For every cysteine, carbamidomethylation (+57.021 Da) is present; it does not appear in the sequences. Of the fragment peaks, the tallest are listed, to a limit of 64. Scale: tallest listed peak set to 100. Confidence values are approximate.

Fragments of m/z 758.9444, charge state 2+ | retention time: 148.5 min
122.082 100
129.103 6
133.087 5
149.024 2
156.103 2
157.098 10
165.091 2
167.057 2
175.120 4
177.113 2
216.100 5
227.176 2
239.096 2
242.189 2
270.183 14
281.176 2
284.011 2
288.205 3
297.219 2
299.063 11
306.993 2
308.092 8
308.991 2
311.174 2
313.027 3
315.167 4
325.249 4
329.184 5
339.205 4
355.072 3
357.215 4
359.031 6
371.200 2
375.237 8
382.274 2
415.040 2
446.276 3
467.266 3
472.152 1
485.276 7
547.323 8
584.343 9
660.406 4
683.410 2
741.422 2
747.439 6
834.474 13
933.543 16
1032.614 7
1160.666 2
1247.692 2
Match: [+43.0058]-LISQVVSSITASLR (prob. 90%)
PTMs: carbamylation on the N-terminus | Theoretical neutral mass: 1515.8621 Da | Share of listed intensity explained: 46% | Bond coverage: 13 of 13 | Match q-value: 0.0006
Assignments: a1 = 129.103; b1 = 157.098; y1 = 175.120; int SQ = 216.100; a2 = 242.189; b2 = 270.183; y2 = 288.205; int ISQ-H2O = 311.174; int SQV = 315.167; int ISQ = 329.184; b3-H2O = 339.205; b3 = 357.215; y3 = 375.237; y4 = 446.276; b4 = 485.276; y5 = 547.323; b5 = 584.343; y6 = 660.406; b6 = 683.410; y7 = 747.439; y8 = 834.474; y9 = 933.543; y10 = 1032.614; y11 = 1160.666; y12 = 1247.692

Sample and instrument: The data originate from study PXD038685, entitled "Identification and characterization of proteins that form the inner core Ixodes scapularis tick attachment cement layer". The study's record names Ixodes scapularis and Oryctolagus cuniculus. Conditions of this sample: extract: urea protein extract, trypsin digest. For digestion, trypsin was used. Run on Q Exactive HF.